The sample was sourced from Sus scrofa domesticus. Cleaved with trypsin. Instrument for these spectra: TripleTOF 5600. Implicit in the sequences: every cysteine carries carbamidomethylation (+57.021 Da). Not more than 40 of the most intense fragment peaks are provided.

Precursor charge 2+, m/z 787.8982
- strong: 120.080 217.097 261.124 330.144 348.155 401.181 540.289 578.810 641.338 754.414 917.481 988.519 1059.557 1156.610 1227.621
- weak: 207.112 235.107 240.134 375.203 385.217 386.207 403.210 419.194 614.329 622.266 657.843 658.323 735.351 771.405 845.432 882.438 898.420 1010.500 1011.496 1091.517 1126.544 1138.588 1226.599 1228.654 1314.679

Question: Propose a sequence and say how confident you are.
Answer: (+42.01)-AFSAPAAYLTHQQK [high]

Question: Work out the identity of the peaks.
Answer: y10 at 1156.610 | b3-H2O at 330.144 | y10²⁺ at 578.810 | b4-H2O at 401.181 | y7 at 917.481 | b2 at 261.124 | y6 at 754.414 | internal FS-H2O at 217.097 | y5 at 641.338 | immonium F at 120.080 | y8 at 988.519 | y4 at 540.289 | y9 at 1059.557 | b3 at 348.155 | y10-H2O at 1138.588 | y12 at 1314.679 | internal APA at 240.134 | internal FS at 235.107 | internal FS-CO at 207.112 | b4 at 419.194 | y3-NH3 at 386.207 | y3-H2O at 385.217 | y11²⁺ at 614.329 | b7 at 658.323 | y12²⁺ at 657.843

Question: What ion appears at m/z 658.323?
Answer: The ion observed at m/z 658.323 is b7. It represents the first 7 residues (AFSAPAA), charge 1+.

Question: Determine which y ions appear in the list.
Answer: y4, y5, y6, y7, y8, y9, y10, y11 and y12.

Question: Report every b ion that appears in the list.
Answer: b2, b3, b4 and b7.